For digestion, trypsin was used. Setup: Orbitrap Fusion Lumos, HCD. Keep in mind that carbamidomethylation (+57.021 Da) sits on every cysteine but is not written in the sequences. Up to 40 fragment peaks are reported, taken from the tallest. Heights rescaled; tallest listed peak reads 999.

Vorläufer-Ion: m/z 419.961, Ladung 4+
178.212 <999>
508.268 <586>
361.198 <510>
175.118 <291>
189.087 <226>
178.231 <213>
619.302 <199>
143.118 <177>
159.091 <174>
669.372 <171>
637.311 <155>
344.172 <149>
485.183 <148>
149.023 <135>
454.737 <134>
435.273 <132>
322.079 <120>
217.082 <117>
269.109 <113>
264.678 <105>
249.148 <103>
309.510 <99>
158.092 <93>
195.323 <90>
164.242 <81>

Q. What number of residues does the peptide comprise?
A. Length: 12 residues.

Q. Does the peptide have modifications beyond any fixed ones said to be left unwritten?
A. Yes. On the peptide: a diglycine remnant of ubiquitin on K6.

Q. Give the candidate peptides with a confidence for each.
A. SEMHLK(+114.04)SLEFWR - very strong

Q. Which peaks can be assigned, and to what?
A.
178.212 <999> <?>
508.268 <586> <y_3>
361.198 <510> <y_2>
175.118 <291> <y_1>
189.087 <226> <a_2>
178.231 <213> <?>
619.302 <199> <y_4-H2O>
143.118 <177> <?>
159.091 <174> <imm(W)>
669.372 <171> <?>
637.311 <155> <y_4>
344.172 <149> <y_2-NH3>
485.183 <148> <b_4>
149.023 <135> <?>
454.737 <134> <?>
435.273 <132> <?>
322.079 <120> <?>
217.082 <117> <b_2>
269.109 <113> <internal MH>
264.678 <105> <?>
249.148 <103> <?>
309.510 <99> <?>
158.092 <93> <y_1-NH3>
195.323 <90> <?>
164.242 <81> <?>

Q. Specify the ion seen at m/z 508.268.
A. m/z 508.268 is identified as y_3, representing the last 3 residues (FWR), charge 1+.